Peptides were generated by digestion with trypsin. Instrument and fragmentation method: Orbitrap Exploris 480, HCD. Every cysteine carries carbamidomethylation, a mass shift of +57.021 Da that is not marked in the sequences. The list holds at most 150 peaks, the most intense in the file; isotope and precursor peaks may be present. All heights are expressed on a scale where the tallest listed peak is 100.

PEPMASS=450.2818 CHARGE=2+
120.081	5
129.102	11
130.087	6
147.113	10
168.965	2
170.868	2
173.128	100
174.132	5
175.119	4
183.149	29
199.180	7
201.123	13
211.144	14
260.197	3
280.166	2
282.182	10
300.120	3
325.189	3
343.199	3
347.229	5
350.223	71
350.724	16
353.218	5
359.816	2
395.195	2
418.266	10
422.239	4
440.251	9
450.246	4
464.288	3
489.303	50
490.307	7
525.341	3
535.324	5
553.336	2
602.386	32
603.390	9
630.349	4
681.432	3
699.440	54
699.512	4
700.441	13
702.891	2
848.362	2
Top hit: SLPLAASLK [confident]
PTMs: none; Molecular formula: C41H74N10O12; Monoisotopic mass: 898.5488 Da; Intensity explained: 91%; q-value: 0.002; Specificity: one end was not made by the enzyme
Matched peaks:
129.10 y1-18
130.09 y1-17
147.11 y1
173.13 a2
174.13 a2 isotope
183.15 LP-28 internal
201.12 b2
211.14 LP internal
260.20 y2
280.17 b3-18
282.18 PLA internal
343.20 LAAS internal
347.23 y3
350.22 y7^2+
350.72 y7^2+ isotope
353.22 PLAA internal
418.27 y4
440.25 PLAAS internal
464.29 b5-18
489.30 y5
490.31 y5 isotope
525.34 a6
535.32 b6-18
553.34 b6
602.39 y6
603.39 y6 isotope
681.43 y7-18
699.44 y7
700.44 y7 isotope